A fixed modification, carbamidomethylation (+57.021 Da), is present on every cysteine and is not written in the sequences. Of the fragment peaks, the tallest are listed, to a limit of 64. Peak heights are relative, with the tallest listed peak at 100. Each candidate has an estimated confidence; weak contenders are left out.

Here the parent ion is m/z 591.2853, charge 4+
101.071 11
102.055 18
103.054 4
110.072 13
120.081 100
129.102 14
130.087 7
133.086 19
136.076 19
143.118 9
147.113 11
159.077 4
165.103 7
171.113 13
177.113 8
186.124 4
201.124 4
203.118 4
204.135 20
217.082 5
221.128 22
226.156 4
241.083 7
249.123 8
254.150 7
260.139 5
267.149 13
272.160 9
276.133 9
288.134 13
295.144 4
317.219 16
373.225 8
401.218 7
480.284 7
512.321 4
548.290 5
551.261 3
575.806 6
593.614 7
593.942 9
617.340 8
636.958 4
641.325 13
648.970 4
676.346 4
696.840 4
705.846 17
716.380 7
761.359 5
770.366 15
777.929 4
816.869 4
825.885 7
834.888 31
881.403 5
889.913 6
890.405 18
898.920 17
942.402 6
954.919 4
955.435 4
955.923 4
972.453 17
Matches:
1) LGTFFQEEEMYRVDHYLGK (99%)
Error: +0.9 ppm
Matched intensity: 77%
Protein: GDH/6PGL endoplasmic bifunctional protein (H6PD, O95479)
Organism: Homo sapiens
Measured neutral mass: 2361.112 Da
Order not fixed by the main ion series: L1-G2, Y11-D14
Annotated peaks: imm F = 120.081, y(13)^2+ = 834.888, internal-TF-CO = 221.128, y(2) = 204.135, imm Y = 136.076, imm E = 102.055, y(14)-NH3^2+ = 890.405, y(15)^2+ = 972.453, y(11)^2+ = 705.846, y(14)^2+ = 898.920, y(3) = 317.219, y(12)^2+ = 770.366, y(1)-H2O = 129.102, y(10)^2+ = 641.325, internal-FF-CO = 267.149, b(2) = 171.113, imm H = 110.072, imm Q = 101.071, y(1) = 147.113, internal-FQ = 276.133, b(3) = 272.160, a(2) = 143.118, y(5) = 617.340, internal-TF = 249.123, b(3)-H2O = 254.150, y(13)-H2O^2+ = 825.885, y(1)-NH3 = 130.087, y(4) = 480.284, b(4)-H2O = 401.218, y(9)^2+ = 575.806, y(14)-H2O^2+ = 889.913, b(5)-H2O = 548.290, y(12)-H2O^2+ = 761.359, internal-GT = 159.077, y(2)-H2O = 186.124, internal-FF = 295.144, y(11)-H2O^2+ = 696.840, b(6)-H2O = 676.346

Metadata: In terms of species, the sample is from Homo sapiens. The sample: method: Q Exactive, LC-MS/MS. Fragmented by HCD.